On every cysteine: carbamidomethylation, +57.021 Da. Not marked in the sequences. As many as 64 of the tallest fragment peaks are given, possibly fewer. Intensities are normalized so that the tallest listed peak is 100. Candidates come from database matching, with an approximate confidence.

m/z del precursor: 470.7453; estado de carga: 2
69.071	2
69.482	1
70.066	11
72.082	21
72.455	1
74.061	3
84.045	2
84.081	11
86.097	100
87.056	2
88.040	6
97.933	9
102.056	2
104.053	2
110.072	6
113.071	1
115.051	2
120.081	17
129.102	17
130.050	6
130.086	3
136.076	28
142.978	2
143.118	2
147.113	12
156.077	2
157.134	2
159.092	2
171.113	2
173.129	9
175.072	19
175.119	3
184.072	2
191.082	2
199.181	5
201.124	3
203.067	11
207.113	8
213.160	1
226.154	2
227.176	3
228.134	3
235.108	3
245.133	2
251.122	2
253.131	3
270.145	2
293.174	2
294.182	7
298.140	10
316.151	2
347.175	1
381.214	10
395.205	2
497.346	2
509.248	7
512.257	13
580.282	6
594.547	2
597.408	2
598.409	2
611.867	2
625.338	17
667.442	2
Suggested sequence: DSLLMSFK
How sure: 99%
Other candidates: nothing close
Modified residues: none | Chemical formula: C42H69N9O13S | Calculated monoisotopic mass: 939.4736 Da | Matched intensity: 64% | Cleavages seen: 6 of 7 | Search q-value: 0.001 | From protein: Cleavage and polyadenylation specificity factor subunit 1 (NEMVEDRAFT_v1g191927, A7SP44) | Position in protein: 90-97 | Organism: Nematostella vectensis | Residues the ladder does not order: D1-S2
Ion assignments: 86.097 -> immonium L/I | 175.072 -> a2 | 625.338 -> y5 | 120.081 -> immonium F | 129.102 -> y1-H2O | 512.257 -> y4 | 147.113 -> y1 | 84.081 -> immonium K-NH3 | 203.067 -> b2 | 381.214 -> y3 | 298.140 -> b3-H2O | 173.129 -> int(SL-CO) | 207.113 -> int(SF-CO) | 294.182 -> y2 | 88.040 -> a1 | 199.181 -> int(LL-CO) | 227.176 -> int(LL) | 130.086 -> y1-NH3 | 235.108 -> int(SF) | 201.124 -> int(SL) | 316.151 -> b3 | 104.053 -> immonium M | 245.133 -> int(LM)

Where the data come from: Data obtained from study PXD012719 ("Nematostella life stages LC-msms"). Biological source: Nematostella vectensis. The peptides come from proteins digested with trypsin. Fragmentation was carried out by HCD, with Q Exactive as the instrument.